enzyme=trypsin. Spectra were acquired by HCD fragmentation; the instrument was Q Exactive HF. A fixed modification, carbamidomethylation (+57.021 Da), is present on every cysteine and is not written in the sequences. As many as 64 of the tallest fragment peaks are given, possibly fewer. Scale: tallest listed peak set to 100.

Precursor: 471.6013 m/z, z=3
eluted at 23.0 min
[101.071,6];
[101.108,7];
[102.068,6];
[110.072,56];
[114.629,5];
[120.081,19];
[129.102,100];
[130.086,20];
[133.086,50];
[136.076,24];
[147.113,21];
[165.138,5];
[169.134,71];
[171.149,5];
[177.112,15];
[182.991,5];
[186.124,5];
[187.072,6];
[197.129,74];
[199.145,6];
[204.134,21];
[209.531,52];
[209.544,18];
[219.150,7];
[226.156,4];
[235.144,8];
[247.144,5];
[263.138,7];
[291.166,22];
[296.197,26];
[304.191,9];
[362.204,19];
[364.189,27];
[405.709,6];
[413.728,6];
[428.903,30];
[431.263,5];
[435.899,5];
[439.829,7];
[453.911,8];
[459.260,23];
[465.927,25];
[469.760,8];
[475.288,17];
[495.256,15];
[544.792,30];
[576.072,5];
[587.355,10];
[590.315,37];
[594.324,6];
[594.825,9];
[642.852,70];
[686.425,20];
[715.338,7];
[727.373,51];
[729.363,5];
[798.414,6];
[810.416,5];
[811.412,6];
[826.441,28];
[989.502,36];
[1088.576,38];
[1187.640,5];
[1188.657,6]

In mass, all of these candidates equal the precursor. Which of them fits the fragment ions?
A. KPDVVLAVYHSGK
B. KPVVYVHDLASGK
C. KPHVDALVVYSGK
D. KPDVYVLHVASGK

KPVVYVHDLASGK (B).

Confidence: high, 99%
Peaks accounted for: 101.108: a1; 110.072: imm. H; 129.102: y1-H2O; 130.086: y1-NH3; 136.076: imm. Y; 147.113: y1; 169.134: int. PV-CO; 171.149: int. VV-CO; 186.124: y2-H2O; 197.129: int. PV; 199.145: int. VV; 204.134: y2; 226.156: b2; 235.144: int. VY-CO; 263.138: int. VY; 291.166: y3; 296.197: int. PVV; 362.204: y4; 364.189: y7²⁺; 413.728: y8²⁺; 428.903: y12³⁺; 459.260: int. PVVY; 465.927: p-NH3³⁺; 469.760: b8²⁺; 475.288: y5; 495.256: y9²⁺; 544.792: y10²⁺; 587.355: b5; 590.315: y6; 594.324: y11²⁺; 642.852: y12²⁺; 686.425: b6; 727.373: y7; 826.441: y8; 989.502: y9; 1088.576: y10; 1187.640: y11